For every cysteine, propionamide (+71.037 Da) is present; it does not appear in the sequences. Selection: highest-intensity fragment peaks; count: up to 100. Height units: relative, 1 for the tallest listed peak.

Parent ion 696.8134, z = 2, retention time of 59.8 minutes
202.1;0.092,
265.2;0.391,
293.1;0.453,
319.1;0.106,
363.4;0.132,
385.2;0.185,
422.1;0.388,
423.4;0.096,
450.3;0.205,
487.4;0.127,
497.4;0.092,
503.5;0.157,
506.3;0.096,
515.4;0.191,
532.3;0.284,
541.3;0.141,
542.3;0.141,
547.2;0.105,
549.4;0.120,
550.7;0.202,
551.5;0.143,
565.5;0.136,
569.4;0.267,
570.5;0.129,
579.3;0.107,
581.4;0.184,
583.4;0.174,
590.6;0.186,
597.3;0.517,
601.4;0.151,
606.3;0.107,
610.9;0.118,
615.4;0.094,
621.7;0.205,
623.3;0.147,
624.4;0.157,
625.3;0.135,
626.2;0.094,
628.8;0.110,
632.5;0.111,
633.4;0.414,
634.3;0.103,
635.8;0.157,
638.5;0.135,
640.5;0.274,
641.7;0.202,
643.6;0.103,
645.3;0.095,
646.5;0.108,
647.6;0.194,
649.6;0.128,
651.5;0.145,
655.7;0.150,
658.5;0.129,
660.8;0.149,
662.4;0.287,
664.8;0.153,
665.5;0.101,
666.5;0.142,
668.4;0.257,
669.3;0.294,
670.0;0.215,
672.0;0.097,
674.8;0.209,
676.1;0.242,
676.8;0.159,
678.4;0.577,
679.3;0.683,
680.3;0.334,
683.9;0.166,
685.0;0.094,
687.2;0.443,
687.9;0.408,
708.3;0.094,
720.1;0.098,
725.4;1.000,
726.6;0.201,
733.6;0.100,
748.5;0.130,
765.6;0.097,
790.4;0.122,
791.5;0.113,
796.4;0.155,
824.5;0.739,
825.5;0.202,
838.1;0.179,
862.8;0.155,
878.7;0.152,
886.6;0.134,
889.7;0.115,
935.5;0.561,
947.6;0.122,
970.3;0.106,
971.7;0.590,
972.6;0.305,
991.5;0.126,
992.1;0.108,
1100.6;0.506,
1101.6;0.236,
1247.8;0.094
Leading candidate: YEEFVQM(ox)MTAK
Probability: 0.85
Runners-up: YEEFVQMM(ox)TAK (confidence 0.10)
Mods: oxidation on M7; Molecular formula: C61H93N13O20S2; Monoisotopic mass: 1391.6101 Da; Precursor error: +1.5 ppm; Explained intensity: 33%; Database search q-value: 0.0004; Protein: Calmodulin-1 (CALM1, P0DP23); Cleavage: one end was not made by the enzyme; Residues the ladder does not order: Y1-E2, M8-K11
Assigned peaks (top candidate): 265.2 = a2; 293.1 = b2; 363.4 = y6++; 422.1 = b3; 450.3 = y4; 541.3 = a4; 569.4 = b4; 570.5 = b4 13C; 597.3 = y5; 668.4 = b5; 725.4 = y6; 726.6 = y6 13C; 796.4 = b6; 824.5 = y7; 825.5 = y7 13C; 971.7 = y8; 972.6 = y8 13C; 1100.6 = y9; 1101.6 = y9 13C

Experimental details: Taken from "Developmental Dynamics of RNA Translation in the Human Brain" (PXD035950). The sample comes from Homo sapiens. The sample: material: neurons. Proteins were subjected to digestion with trypsin. Fragment spectra were generated by CID and measured on LTQ Orbitrap Velos. Expect fragment mass errors of up to 0.5 m/z.